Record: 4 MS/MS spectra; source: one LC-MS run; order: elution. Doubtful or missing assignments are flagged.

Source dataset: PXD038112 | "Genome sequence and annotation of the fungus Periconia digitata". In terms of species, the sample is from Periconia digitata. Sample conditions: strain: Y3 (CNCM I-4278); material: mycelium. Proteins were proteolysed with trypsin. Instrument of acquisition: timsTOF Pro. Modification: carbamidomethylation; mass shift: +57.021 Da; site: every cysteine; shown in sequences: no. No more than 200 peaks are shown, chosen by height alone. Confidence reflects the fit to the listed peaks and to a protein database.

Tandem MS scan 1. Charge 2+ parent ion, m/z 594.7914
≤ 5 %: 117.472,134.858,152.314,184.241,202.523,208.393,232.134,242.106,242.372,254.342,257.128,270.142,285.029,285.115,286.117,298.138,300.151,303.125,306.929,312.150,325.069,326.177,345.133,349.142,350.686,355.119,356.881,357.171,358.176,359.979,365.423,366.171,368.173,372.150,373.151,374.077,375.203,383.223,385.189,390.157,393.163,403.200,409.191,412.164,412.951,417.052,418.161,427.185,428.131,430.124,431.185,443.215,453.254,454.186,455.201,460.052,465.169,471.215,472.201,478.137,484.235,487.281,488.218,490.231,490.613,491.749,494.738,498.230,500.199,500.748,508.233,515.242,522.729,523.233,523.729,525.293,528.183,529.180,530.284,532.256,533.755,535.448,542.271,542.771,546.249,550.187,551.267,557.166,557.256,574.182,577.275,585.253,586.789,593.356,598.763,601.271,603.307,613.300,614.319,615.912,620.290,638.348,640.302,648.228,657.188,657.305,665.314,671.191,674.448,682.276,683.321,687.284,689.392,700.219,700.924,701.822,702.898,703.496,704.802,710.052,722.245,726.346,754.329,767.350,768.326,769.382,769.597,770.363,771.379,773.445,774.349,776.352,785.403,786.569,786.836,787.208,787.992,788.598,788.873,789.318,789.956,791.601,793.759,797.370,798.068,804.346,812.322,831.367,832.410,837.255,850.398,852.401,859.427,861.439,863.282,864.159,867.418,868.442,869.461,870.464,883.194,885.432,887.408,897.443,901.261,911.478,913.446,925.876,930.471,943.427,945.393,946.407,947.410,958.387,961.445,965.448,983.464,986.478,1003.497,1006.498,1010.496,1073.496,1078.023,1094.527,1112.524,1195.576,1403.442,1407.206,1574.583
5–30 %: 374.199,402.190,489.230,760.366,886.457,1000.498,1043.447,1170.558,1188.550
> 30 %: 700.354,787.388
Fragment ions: 603.307: y5 | 700.354: y6 | 350.686: y6 2+ | 787.388: y7 | 886.457: y8 | 1000.498: y9 | 500.748: y9 2+ | 551.267: y10 2+ | 303.125: b3 | 402.190: b4 | 489.230: b5 | 657.305: b7 | 885.432: b9 | 515.242: y4-NH3 | 683.321: y6-NH3 | 769.382: y7-H2O | 770.363: y7-NH3 | 385.189: y7-H2O 2+ | 868.442: y8-H2O | 983.464: y9-NH3 | 491.749: y9-H2O 2+ | 542.271: y10-H2O 2+ | 542.771: y10-NH3 2+ | 285.115: b3-H2O | 471.215: b5-H2O | 472.201: b5-NH3 | 867.418: b9-H2O | 374.199: a4 | 298.138: PAE internal | 300.151: AEV internal | 286.117: b3-H2O M+1 | 375.203: a4 M+1 | 490.231: b5 M+1
Peptide matches:
* STNVSPAEVER (0.99)
Modifications: none
Elemental formula: C48H81N15O20
Explained intensity: 66%
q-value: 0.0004
Neutral mass: 1187.568 Da
Peptide ends: one end was not made by the enzyme
Order not fixed by the main ion series: E8-V9, E10-R11

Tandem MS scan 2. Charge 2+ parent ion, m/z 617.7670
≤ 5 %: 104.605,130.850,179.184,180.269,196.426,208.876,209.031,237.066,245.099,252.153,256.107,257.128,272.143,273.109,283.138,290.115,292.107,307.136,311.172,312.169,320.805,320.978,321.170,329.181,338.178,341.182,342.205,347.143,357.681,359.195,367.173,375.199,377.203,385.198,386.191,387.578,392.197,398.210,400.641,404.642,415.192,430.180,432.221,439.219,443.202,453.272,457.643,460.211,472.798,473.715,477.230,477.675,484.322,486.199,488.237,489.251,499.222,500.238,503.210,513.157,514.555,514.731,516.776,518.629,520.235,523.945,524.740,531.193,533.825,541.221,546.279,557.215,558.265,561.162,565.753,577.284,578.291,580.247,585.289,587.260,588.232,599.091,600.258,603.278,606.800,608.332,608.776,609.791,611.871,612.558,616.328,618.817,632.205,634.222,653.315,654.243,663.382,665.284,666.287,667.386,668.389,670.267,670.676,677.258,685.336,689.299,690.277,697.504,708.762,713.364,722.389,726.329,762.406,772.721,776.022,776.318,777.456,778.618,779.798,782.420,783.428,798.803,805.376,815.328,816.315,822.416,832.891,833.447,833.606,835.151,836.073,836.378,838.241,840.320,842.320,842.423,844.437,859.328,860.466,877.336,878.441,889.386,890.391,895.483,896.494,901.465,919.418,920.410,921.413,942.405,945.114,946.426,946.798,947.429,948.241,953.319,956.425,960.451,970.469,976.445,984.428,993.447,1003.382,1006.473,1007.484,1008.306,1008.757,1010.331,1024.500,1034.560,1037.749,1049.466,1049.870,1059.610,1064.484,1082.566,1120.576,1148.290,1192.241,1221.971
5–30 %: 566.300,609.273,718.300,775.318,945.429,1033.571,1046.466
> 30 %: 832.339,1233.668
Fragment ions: 359.195: y3 | 488.237: y4 | 603.278: y5 | 718.300: y6 | 775.318: y7 | 832.339: y8 | 945.429: y9 | 1046.466: y10 | 290.115: b3 | 460.211: b5 | 815.328: y8-NH3 | 514.731: y10-H2O 2+ | 580.247: y11-H2O 2+ | 385.198: b4-H2O | 499.222: b6-H2O | 608.776: precursor-H2O 2+ | 329.181: TLGG internal | 776.318: y7 M+1 | 946.426: y9 M+1 | 947.429: y9 M+2
Peptide matches:
* GMTLGGDDEPSR (0.99)
Modifications: none
Elemental formula: C48H79N15O21S
Explained intensity: 51%
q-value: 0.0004
Neutral mass: 1233.519 Da
Peptide ends: one end was not made by the enzyme
Order not fixed by the main ion series: G1-M2, P10-R12

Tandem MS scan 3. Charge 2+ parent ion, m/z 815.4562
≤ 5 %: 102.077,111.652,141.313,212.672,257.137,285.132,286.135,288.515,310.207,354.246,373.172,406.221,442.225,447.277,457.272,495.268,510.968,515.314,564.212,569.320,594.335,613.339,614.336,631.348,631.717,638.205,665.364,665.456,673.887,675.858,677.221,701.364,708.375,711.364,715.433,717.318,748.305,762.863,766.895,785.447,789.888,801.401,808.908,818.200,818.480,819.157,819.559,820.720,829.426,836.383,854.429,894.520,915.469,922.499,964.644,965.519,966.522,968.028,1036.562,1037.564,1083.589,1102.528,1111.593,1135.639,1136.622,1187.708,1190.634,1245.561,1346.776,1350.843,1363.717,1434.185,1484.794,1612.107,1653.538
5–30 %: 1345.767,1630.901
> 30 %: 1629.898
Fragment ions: 406.221: y4 | 715.433: y7 | 965.519: y9 | 1036.562: y10 | 1135.639: y11 | 1345.767: y13 | 285.132: b2 | 495.268: b4 | 594.335: b5 | 665.364: b6 | 915.469: b8 | 1111.593: b10 | 785.447: y8-NH3 | 257.137: a2 | 1083.589: a10 | 1629.898: precursor | 286.135: b2 M+1 | 966.522: y9 M+1 | 1346.776: y13 M+1 | 1630.901: precursor M+1
Peptide matches:
* HFPLVAYSPVISTAK (0.80)
Neutral mass: 1628.898 Da

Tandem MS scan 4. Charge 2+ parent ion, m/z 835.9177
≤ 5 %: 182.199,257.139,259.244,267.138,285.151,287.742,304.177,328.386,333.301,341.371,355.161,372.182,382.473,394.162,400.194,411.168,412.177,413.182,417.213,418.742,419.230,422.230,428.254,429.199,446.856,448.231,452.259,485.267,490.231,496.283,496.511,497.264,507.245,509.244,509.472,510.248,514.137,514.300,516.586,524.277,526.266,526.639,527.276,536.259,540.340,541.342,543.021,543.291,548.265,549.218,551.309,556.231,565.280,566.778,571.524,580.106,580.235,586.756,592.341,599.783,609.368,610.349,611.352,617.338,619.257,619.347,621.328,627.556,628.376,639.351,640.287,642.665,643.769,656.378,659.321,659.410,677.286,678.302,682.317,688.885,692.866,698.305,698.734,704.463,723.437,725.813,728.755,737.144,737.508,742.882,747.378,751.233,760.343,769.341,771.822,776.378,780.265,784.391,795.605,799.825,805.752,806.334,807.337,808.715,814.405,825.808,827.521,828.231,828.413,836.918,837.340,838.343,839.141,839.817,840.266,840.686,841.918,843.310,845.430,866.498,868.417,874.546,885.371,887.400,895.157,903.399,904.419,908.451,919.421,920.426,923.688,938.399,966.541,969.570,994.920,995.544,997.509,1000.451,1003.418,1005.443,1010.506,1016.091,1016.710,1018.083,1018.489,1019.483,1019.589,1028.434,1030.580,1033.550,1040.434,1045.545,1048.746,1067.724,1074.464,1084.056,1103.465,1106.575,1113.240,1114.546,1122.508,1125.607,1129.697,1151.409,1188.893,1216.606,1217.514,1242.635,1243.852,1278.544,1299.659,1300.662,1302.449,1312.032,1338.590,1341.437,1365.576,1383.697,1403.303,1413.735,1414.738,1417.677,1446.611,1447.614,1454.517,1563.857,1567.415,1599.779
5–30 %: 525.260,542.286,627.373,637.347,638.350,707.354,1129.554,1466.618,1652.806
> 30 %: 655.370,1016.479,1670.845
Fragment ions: 417.213: y3 | 806.334: y6 | 919.421: y7 | 1016.479: y8 | 1129.554: y9 | 565.280: y9 2+ | 1242.635: y10 | 1299.659: y11 | 707.354: y12 2+ | 372.182: b4 | 429.199: b5 | 542.286: b6 | 655.370: b7 | 400.194: y3-NH3 | 355.161: b4-NH3 | 412.177: b5-NH3 | 524.277: b6-H2O | 525.260: b6-NH3 | 627.373: a7 | 285.151: GLN internal | 413.182: b5-NH3 M+1 | 526.266: b6-NH3 M+1 | 543.291: b6 M+1 | 628.376: a7 M+1 | 656.378: b7 M+1 | 807.337: y6 M+1 | 1300.662: y11 M+1
Peptide matches:
* SGLNGLIPLEEMQNR (0.99)
Modifications: none
Elemental formula: C70H119N21O24S
Explained intensity: 43%
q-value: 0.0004
Neutral mass: 1669.821 Da
Peptide ends: one end was not made by the enzyme
Order not fixed by the main ion series: S1-L3, E10-M12, Q13-R15